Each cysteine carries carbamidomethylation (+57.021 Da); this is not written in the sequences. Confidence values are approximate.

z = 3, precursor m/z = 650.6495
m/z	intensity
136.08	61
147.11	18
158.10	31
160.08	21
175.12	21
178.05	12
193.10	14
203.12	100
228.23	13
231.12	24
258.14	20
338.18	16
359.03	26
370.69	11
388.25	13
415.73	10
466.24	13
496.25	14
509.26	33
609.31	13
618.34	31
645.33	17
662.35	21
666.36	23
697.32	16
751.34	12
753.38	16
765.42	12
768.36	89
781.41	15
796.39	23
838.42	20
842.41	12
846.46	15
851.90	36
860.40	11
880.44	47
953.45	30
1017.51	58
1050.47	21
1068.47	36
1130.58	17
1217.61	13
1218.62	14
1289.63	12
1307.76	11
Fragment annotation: {"y1": 175.12, "y2": 338.18, "y3": 466.24, "y5": 666.36, "y6": 765.42, "y7": 880.44, "y8": 1017.51, "y8^2": 509.26, "y9": 1130.58, "y10": 1217.61, "y10^2": 609.31, "y14^2": 796.39, "y15^2": 860.40, "b2": 231.12, "y15-NH3^2": 851.90, "a2": 203.12, "immonium Y": 136.08, "y10 13C": 1218.62}
Top candidate: MVQSDTASIHDVTVQYR 99%
Modifications: none
Calculated mass: 1948.9313 Da
Matched intensity: 48%
Bond coverage: 11 of 16
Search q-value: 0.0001
Protein match: Nephrocystin 3-like N-terminal domain-containing protein (ASPBRDRAFT_211648, A0A1L9U3L0)
Protein positions: 1360-1376
Measured neutral mass: 1948.927 Da
Order taken from the database: M1-V2, S4-A7, T13-V14

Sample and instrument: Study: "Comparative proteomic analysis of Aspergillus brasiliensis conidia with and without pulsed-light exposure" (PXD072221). The sample originates from Aspergillus brasiliensis CBS 101740. Sample conditions: strain: CBS 101740; material: conidia; treatment: untreated control; dose: 0 J/cm2. Protein cleavage by trypsin. Instrument used: Q Exactive HF.